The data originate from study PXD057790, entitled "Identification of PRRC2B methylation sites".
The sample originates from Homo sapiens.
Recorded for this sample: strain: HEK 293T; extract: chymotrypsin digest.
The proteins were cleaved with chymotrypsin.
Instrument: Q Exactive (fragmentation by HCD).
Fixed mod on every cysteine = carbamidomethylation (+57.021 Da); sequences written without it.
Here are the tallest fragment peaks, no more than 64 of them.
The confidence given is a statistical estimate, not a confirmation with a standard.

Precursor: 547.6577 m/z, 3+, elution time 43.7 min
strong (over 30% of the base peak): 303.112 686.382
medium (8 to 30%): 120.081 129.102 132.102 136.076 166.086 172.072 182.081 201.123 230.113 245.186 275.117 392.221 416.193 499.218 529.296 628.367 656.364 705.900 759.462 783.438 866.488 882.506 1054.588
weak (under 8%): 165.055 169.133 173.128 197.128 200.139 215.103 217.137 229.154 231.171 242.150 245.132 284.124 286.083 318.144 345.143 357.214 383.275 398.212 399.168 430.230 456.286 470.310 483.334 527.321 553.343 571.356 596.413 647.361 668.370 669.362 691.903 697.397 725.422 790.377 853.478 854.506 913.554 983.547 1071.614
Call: RLLSTDPVTAKEVVL (high)
PTMs: none; Elemental formula: C73H129N19O23; Calculated monoisotopic mass: 1639.9509 Da; Mass error: +0.2 ppm; Backbone bonds with an ion: 11 of 14; From protein: AP-2 complex subunit beta (AP2B1, P63010); Position in protein: 528-542; Organism: Homo sapiens; Precursor neutral mass: 1639.951 Da; Residues the ladder does not order: R1-L3, K11-E12
Marked peaks: 132.10 y1, 231.17 y2, 357.21 KEV internal, 383.28 b3, 392.22 b7^2+, 430.23 TAKE internal, 470.31 b4, 553.34 b5-18, 571.36 b5, 647.36 b12-18^2+, 656.36 b12^2+, 668.37 b6-18, 669.36 b6-17, 686.38 b6, 705.90 b13^2+, 759.46 y7, 783.44 b7, 854.51 a8, 882.51 b8, 983.55 b9, 1054.59 b10